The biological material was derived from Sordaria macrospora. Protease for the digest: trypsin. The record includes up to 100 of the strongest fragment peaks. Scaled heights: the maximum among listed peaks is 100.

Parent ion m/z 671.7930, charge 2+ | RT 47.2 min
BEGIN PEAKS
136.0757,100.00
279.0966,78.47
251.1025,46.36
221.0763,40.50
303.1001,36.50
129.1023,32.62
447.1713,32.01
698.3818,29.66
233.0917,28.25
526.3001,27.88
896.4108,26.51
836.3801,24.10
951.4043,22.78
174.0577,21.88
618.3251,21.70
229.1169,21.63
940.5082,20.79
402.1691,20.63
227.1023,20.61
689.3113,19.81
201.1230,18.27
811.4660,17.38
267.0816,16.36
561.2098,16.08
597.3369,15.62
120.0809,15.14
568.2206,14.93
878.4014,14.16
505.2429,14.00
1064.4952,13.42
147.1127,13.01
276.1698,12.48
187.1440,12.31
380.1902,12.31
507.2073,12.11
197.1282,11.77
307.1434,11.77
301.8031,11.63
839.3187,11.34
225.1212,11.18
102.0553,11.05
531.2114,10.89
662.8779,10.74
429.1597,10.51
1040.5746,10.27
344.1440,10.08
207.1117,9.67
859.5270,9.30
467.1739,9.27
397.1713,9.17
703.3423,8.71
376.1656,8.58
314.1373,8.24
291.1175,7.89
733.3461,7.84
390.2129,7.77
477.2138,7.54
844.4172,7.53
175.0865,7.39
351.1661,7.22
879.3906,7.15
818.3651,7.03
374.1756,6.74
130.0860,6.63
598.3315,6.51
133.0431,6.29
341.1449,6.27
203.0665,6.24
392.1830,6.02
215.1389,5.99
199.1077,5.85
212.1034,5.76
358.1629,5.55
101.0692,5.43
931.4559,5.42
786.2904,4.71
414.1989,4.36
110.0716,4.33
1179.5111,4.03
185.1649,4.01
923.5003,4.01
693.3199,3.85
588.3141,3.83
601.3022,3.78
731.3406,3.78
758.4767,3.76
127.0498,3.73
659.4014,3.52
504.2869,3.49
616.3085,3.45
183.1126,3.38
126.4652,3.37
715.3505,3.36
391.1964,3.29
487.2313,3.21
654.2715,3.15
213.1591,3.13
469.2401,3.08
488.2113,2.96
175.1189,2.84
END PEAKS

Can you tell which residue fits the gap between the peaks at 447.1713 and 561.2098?
The gap amounts to 114.0385; the matching residue is asparagine (N) at residue mass 114.0429.

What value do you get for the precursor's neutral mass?
1341.571 Da, calculated as (m/z − 1.00728) × 2.

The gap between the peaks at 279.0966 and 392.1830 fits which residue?
Difference 113.0864, in line with leucine or isoleucine (L/I) (residue mass 113.0841).

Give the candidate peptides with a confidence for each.
1) YDLDFKNPESD | confident

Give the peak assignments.
136.08 (immonium Y) | 279.10 (b2) | 251.10 (a2) | 221.08 (y2) | 447.17 (y4) | 896.41 (b7) | 836.38 (y7) | 951.40 (y8) | 689.31 (y6) | 561.21 (y5) | 120.08 (immonium F) | 878.40 (b7-H2O) | 505.24 (int(DFKN)) | 1064.50 (y9) | 507.21 (b4) | 102.06 (immonium E) | 429.16 (y4-H2O) | 344.14 (int(DLD)) | 390.21 (int(FKN)) | 879.39 (b7-NH3) | 818.37 (y7-H2O) | 374.18 (b3-H2O) | 341.14 (int(NPE)) | 203.07 (y2-H2O) | 392.18 (b3) | 1179.51 (y10) | 391.20 (int(DFK)) | 654.27 (b5) | 469.24 (int(KNPE))

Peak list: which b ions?
b2, b3, b4, b5 and b7.